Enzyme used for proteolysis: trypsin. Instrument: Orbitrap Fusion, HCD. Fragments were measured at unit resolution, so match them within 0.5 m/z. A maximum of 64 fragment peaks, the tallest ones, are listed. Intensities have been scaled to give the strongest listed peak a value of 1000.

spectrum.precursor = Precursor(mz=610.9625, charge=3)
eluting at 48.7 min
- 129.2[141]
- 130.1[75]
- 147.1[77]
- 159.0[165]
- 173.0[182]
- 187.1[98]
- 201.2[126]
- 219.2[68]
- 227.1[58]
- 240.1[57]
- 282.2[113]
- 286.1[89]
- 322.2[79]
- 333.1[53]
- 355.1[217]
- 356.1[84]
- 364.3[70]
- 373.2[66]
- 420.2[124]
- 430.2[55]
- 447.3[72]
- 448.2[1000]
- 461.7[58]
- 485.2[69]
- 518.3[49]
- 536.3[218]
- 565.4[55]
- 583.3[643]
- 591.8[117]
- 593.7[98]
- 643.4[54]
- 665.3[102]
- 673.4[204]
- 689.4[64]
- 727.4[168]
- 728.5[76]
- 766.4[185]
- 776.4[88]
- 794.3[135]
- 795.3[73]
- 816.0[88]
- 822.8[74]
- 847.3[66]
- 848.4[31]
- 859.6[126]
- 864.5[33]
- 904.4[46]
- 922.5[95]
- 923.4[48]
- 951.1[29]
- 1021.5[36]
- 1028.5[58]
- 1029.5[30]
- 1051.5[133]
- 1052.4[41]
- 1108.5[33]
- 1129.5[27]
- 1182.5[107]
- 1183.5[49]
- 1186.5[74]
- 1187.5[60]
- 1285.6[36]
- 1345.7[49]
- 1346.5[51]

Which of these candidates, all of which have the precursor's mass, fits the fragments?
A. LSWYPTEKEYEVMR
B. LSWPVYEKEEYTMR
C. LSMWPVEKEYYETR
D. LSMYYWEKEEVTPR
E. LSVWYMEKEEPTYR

LSVWYMEKEEPTYR, listed as E. Compare the matched b and y ions: 3 for A, 5 for B, 4 for C, 6 for D and 16 for E.

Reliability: 99%
Annotation:
536.3 y_4
665.3 y_5
333.1 y_5 2+
794.3 y_6
922.5 y_7
461.7 y_7 2+
1051.5 y_8
1182.5 y_9
591.8 y_9 2+
1345.7 y_10
673.4 y_10 2+
766.4 y_11 2+
816.0 y_12 2+
859.6 y_13 2+
201.2 b_2
518.3 y_4-H2O
776.4 y_6-H2O
904.4 y_7-H2O
282.2 b_3-H2O
173.0 a_2
159.0 W immonium
795.3 y_6 isotope
923.4 y_7 isotope
1052.4 y_8 isotope
1183.5 y_9 isotope
1346.5 y_10 isotope